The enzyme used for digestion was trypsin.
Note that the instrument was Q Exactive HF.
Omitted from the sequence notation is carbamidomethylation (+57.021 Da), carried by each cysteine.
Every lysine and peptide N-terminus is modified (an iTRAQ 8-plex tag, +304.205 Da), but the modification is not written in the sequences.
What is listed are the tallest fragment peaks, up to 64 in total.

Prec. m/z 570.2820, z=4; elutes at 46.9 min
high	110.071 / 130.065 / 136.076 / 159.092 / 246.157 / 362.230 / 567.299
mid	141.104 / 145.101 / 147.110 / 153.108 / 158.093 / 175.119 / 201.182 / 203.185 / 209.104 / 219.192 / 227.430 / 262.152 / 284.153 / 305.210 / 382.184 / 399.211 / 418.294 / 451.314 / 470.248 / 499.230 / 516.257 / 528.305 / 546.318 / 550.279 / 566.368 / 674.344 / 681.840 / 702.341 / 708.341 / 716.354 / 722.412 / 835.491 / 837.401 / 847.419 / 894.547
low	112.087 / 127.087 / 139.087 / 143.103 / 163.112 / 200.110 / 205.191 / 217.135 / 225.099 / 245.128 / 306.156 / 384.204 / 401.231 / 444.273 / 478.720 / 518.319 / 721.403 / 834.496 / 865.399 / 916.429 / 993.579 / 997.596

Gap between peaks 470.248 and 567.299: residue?
The residue matching the gap of 97.051 is proline (P), residue mass 97.053.

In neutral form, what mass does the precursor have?
It comes to 2277.099 Da, via (m/z − 1.00728) × 4.

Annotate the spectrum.
immonium H	110.071
immonium R-NH3	112.087
immonium Y	136.076
y1-NH3	158.093
immonium W	159.092
y1	175.119
y3++	200.110
internal AH	209.104
internal HS	225.099
y2-NH3	245.128
y2	262.152
y5++	284.153
y7+++	306.156
b1	362.230
y3-NH3	382.184
y3	399.211
internal PFR	401.231
y4	470.248
internal DPFR	516.257
a3	518.319
b3-H2O	528.305
b3	546.318
y5-NH3	550.279
y5	567.299
b9++	681.840
internal PFRDW	702.341
y11++	716.354
b5	847.419
internal PFRDWY	865.399
y7	916.429

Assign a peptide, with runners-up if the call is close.
GPSWDPFRDWYPAHSR
Conf.: 0.99
Also possible: -

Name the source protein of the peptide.
SHSP domain-containing protein (A0A8C2S7Y3), residues 13 to 28; number of other genes with the same peptide: 5.

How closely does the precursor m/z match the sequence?
The theoretical value, m/z 570.2828, yields a relative error of -1.5 ppm.

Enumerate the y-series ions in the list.
y1, y2, y3, y4, y5, y7 and y11.